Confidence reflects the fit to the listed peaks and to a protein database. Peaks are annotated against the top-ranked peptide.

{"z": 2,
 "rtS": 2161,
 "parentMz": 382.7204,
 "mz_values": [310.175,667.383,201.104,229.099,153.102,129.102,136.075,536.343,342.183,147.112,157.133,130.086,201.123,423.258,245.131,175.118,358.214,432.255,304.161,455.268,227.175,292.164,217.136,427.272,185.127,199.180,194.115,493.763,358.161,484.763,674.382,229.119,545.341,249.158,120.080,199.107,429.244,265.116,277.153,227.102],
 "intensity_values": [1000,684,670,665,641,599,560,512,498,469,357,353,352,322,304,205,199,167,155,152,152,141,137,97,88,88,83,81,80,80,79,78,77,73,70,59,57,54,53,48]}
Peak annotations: 147.112 (y1); 310.175 (y2); 423.258 (y3); 536.343 (y4); 667.383 (y5); 229.099 (b2); 342.183 (b3); 455.268 (b4); 129.102 (y1-H2O); 130.086 (y1-NH3); 292.164 (y2-H2O); 201.104 (a2); 427.272 (a4); 199.180 (int. II-CO); 217.136 (int. MI-CO); 227.175 (int. II); 245.131 (int. MI); 249.158 (int. IY-CO); 277.153 (int. IY); 358.214 (int. MII); 136.075 (Y immonium)
First choice: PMIIYK - confident, 99%
Formula: C37H61N7O8S; Matched intensity: 73%; Protein match: Gelsolin (GSN, P06396); Location: 543-548; Taxon: Homo sapiens; Observed mass: 763.426 Da

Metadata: Source organism: Homo sapiens. Digestion: trypsin. The method of fragmentation was HCD.